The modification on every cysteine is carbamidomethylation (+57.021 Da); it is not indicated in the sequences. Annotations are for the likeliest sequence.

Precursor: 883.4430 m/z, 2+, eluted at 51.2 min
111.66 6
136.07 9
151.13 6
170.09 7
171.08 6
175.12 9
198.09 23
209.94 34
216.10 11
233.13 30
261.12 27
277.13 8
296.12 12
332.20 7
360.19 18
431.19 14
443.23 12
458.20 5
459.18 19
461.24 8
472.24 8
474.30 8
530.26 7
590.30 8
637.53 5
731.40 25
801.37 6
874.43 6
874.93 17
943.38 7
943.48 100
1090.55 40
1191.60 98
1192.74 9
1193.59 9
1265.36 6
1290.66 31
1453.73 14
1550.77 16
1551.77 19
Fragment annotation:
175.12: y1
474.30: y4
731.40: y6
943.48: y8
472.24: y8++
1090.55: y9
1191.60: y10
1290.66: y11
1453.73: y12
1550.77: y13
216.10: b2
198.09: b2-H2O
296.12: b3-NH3
458.20: b4-H2O
459.18: b4-NH3
874.43: prec-H2O++
874.93: prec-NH3++
233.13: internal PY-CO
261.12: internal PY
360.19: internal PYV
461.24: internal PYVT
136.07: imm Y
1551.77: y13 isotope
Shortlist:
1. QSPYVTFPDQEVTVR - secure
Modifications: none
Elemental formula: C79H120N20O26
Theoretical neutral mass: 1764.8683 Da
Error: +1.8 ppm
Explained intensity: 78%
Bond coverage: 9 of 14
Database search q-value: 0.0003
Protein: Nesprin-1-like (LOC116308019, A0A6P8J3K3)
Location: 3709-3723
Stretches of unproven order: Q1-S2, P8-D9, Q10-E11, V12-V14

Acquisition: The biological source of the sample is Actinia fragacea. The peptides come from proteins digested with trypsin. Which instrument? Q Exactive HF.